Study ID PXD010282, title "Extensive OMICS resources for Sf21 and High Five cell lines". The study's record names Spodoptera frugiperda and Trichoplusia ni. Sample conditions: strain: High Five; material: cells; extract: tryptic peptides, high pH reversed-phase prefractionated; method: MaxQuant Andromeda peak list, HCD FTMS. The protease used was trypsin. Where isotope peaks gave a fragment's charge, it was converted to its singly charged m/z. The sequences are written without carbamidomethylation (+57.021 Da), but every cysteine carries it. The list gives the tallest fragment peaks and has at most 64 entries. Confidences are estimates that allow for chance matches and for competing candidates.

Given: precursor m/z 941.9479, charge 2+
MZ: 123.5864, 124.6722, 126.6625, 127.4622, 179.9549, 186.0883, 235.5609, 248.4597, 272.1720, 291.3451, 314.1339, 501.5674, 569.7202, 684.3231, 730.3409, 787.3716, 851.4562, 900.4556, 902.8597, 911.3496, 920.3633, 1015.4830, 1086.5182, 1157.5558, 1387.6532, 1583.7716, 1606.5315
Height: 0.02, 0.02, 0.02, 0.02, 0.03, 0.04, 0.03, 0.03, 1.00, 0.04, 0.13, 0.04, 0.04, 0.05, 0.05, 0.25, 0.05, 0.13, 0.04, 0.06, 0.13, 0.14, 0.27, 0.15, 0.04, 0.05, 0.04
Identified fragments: 186.09 b2 | 272.17 y2 | 314.13 PTD internal | 787.37 y8 | 900.46 y9 | 1015.48 y10 | 1086.52 y11 | 1157.56 y12 | 1583.77 y16
Suggested sequence: ANNPTDLAADIGGANTDPR
Chance of being right: 99%
Molecular formula: C76H123N25O31; Calculated monoisotopic mass: 1881.8817 Da; Share of listed intensity explained: 74%; Cleavages seen: 8 of 18; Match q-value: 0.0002; Residues the ladder does not order: A1-N2, P4-L7, G12-D17, P18-R19